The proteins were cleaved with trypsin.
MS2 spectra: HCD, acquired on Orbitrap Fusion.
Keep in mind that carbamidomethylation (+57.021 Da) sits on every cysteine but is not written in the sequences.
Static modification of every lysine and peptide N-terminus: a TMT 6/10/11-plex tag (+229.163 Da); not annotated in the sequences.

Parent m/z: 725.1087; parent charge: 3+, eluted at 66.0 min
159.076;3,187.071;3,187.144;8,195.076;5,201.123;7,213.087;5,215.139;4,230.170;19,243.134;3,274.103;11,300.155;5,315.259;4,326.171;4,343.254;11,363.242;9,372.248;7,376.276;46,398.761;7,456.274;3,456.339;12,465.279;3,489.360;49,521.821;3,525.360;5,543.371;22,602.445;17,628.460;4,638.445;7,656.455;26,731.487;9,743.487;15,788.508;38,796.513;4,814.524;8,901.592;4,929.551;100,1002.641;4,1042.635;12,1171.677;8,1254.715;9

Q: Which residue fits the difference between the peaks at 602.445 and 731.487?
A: A difference of 129.042 is observed; it matches glutamate (E), residue mass 129.043.

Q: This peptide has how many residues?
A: 16 amino acid residues.

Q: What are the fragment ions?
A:
376.276,y1 +K
489.360,y2 +L
602.445,y3 +I
731.487,y4 +E
788.508,y5 +G
901.592,y6 +I
1002.641,y7 +T
343.254,b1 +I
456.339,b2 +L
543.371,b3 +S
656.455,b4 +I
743.487,b5 +S
814.524,b6 +A
929.551,b7 +D
1042.635,b8 +I
1171.677,b9 +E
525.360,b3-H2O
638.445,b4-H2O
796.513,b6-H2O
1254.715,b10-H2O
315.259,a1
628.460,a4
159.076,int SA
187.071,int AD
187.144,int TI-CO
201.123,int LS
215.139,int TI
243.134,int IE
274.103,int SAD
300.155,int ADI
230.170,whole tag

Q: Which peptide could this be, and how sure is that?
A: ILSISADIETIGEILK
Confidence in the match: 99%

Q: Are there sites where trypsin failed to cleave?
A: No missed cleavages.

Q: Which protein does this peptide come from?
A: Heterogeneous nuclear ribonucleoprotein K (Hnrnpk, P61980), residues 87 to 102; number of other genes with the same peptide: 3.

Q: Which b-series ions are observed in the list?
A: b1, b2, b3, b4, b5, b6, b7, b8 and b9.